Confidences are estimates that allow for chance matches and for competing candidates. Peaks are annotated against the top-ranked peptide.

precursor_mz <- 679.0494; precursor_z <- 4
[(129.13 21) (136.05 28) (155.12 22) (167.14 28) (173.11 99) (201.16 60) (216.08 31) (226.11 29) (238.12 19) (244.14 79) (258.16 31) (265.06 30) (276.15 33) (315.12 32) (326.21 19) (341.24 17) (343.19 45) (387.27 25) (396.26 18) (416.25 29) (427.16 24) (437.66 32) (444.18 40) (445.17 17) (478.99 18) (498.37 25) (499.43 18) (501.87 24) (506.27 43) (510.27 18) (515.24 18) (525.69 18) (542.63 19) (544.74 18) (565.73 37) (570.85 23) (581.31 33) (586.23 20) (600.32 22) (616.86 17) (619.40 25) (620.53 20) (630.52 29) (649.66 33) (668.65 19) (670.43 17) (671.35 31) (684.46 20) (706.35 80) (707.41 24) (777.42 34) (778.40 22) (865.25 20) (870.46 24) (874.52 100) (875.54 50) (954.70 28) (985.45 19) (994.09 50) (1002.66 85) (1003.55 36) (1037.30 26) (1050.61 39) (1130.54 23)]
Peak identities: 874.52 y8; 173.11 a2; 1002.66 y9; 706.35 y6; 201.16 b2; 875.54 y8 isotope; 506.27 y4; 444.18 b4; 1003.55 y9 isotope; 777.42 y7; 276.15 y2; 315.12 b3; 1037.30 y20-H3PO4 2+ or y19 2+; 387.27 y3-H2O; 619.40 y5; 501.87 y9 2+; 707.41 y6 isotope; 427.16 b4-NH3; 129.13 y1-H2O; 515.24 a5
Possible peptides:
#1 AENEVPS(+79.97)PASSHHSSNQPASLTEEK - 25%
#2 AENEVPSPAS(+79.97)SHHSSNQPASLTEEK - 20%
#3 AENEVPSPASS(+79.97)HHSSNQPASLTEEK - 15%
#4 AENEVPSPASSHHS(+79.97)SNQPASLTEEK - 15%
Neutral mass: 2712.168 Da

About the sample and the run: Sample from Mus musculus. Spectra from Orbitrap Fusion Lumos. MS2 resolution: low (0.5 m/z tolerance).